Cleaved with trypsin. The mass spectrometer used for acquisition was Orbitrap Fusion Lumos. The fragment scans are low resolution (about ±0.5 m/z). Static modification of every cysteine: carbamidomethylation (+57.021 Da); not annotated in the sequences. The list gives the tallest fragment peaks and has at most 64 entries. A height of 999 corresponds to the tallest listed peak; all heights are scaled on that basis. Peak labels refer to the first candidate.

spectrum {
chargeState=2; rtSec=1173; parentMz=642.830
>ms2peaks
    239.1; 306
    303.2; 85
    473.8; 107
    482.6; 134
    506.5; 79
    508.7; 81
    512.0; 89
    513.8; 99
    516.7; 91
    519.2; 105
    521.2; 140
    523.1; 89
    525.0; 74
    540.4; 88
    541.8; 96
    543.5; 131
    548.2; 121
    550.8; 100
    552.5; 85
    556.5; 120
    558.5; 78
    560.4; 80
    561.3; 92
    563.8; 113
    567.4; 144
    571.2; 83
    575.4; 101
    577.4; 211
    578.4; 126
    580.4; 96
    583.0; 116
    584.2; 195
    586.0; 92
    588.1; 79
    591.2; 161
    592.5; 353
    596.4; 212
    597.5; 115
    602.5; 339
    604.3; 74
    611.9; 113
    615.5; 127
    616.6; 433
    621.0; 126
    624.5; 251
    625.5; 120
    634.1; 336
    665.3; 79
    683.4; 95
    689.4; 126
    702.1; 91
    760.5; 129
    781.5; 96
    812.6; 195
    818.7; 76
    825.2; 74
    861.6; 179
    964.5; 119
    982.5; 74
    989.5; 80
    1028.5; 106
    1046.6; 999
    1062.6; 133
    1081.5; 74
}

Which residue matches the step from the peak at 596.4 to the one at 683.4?
The interval measures 87.0 and matches serine (S), residue mass 87.0.

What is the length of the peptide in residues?
Number of residues: 13.

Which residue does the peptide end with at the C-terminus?
That is lysine (K).

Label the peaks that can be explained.
| m/z | ion |
|---|---|
| 303.2 | y3+ +VGK |
| 602.5 | y6+ +PTT |
| 689.4 | y7+ +S |
| 760.5 | y8+ +A |
| 861.6 | y9+ +T |
| 989.5 | y10+ +Q |
| 1046.6 | y11+ +G |
| 592.5 | y12++ +H |
| 239.1 | b2+ +TH |
| 596.4 | b6+ |
| 683.4 | b7+ +S |
| 982.5 | b10+ +PTT |
| 1081.5 | b11+ +V |
| 665.3 | b7-H2O+ |
| 964.5 | b10-H2O+ |
| 634.1 | precursor-H2O++ |

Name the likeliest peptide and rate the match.
THGQTASPTTVGK
ID confidence: 99%